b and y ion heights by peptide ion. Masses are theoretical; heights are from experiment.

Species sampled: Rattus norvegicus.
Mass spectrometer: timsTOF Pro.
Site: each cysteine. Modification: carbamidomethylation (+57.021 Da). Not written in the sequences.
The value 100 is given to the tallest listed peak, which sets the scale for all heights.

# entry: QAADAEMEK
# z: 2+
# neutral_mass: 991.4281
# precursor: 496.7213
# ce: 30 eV
      m/e rel. int. Annotation
  276.155      62.0       y2+
  407.196      47.8       y3+
  536.238     100.0       y4+
  586.247      85.8       b6+
  607.276      34.5       y5+
  722.303      69.0       y6+
  793.340      53.1       y7+
  846.330      36.3       b8+
  864.377      79.6       y8+

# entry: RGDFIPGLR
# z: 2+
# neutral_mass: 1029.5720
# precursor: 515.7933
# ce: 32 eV
      m/e rel. int. Annotation
  329.157      60.1       b3+
  345.224      24.2       y3+
  442.277      52.2       y4+
  476.225     100.0       b4+
  555.361      28.6       y5+
  589.309      86.3       b5+
  702.430      50.1       y6+
  743.383      57.1       b7+
  817.457      15.5       y7+
  856.468      42.3       b8+
  874.478      32.6       y8+

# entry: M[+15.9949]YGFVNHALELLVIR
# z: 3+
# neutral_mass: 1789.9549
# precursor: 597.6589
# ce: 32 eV
      m/e rel. int. Annotation
  433.187      68.0      b7++
  468.705      56.5      b8++
  515.196      36.1       b4+
  589.356      64.7     y10++
  589.769      56.5     b10++
  613.440      50.8       y5+
  638.890      93.5     y11++
  712.425      64.7     y12++
  740.935     100.0     y13++
  742.482      26.2       y6+
  855.566      68.0       y7+
  926.603      58.2       y8+
 1049.487      36.9       b9+
 1177.705       9.0      y10+

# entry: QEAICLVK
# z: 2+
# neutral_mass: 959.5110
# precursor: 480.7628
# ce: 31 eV
      m/e rel. int. Annotation
  359.265      24.2       y3+
  519.296     100.0       y4+
  632.380      34.4       y5+
  703.417      31.3       y6+
  832.460      13.1       y7+

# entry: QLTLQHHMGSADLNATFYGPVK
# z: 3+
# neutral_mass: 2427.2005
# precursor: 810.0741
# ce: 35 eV
      m/e rel. int. Annotation
  400.255      82.4       y4+
  495.253      92.6      b8++
  555.303      87.1     y10++
  710.387      60.2       y6+
  716.854      60.2     b13++
  720.362      62.9     y14++
  721.399      46.3       b6+
  773.875      69.4     b14++
  809.394      66.7     b15++
  811.435     100.0       y7+
  858.458      22.2       b7+
  882.472      42.6       y8+
  996.515      30.6       y9+
 1043.512      85.2     y19++
 1094.036      83.3     y20++
 1109.599      21.3      y10+
 1224.626      45.4      y11+

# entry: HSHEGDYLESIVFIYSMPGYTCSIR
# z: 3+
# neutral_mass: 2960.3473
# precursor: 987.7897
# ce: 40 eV
      m/e rel. int. Annotation
  634.781      95.8     b11++
  684.315      56.2     b12++
  757.849      56.2     b13++
  814.391      81.2     b14++
  826.311      44.8       b7+
  856.398      66.7       y7+
  895.923      69.8     b15++
  939.439      94.8     b16++
  953.451      90.6       y8+
 1084.491      60.4       y9+
 1163.528     100.0     b20++
 1171.523      32.3      y10+